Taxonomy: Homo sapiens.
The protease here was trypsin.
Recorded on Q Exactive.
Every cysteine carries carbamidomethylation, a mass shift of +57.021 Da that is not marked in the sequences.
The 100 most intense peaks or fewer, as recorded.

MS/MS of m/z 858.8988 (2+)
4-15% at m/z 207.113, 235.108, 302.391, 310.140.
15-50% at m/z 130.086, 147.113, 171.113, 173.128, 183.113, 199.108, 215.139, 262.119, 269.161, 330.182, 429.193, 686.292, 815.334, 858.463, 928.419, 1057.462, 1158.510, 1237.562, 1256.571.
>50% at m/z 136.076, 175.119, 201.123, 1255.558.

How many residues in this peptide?
Number of residues: 14.

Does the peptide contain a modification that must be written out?
Yes. To report: deamidation on Q7.

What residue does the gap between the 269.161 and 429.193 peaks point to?
Peak-to-peak difference 160.032; matches cysteine (C) with carbamidomethylation, residue mass 160.031.

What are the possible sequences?
LSFNPTQ(+0.98)LEEQCHI
Posterior probability: 0.99

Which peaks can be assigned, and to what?
y2 = 269.161 | y3 = 429.193 | y5 = 686.292 | y6 = 815.334 | y7 = 928.419 | y8 = 1057.462 | y9 = 1158.510 | y10 = 1255.558 | b2 = 201.123 | y10-18 = 1237.562 | b2-18 = 183.113 | b3-18 = 330.182 | a2 = 173.128 | int. PT-28 = 171.113 | int. PT = 199.108 | int. SF-28 = 207.113 | int. SF = 235.108 | int. FN = 262.119 | y10 13C = 1256.571

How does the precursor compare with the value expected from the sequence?
m/z calculated: 858.8985. Resulting error: +0.3 ppm.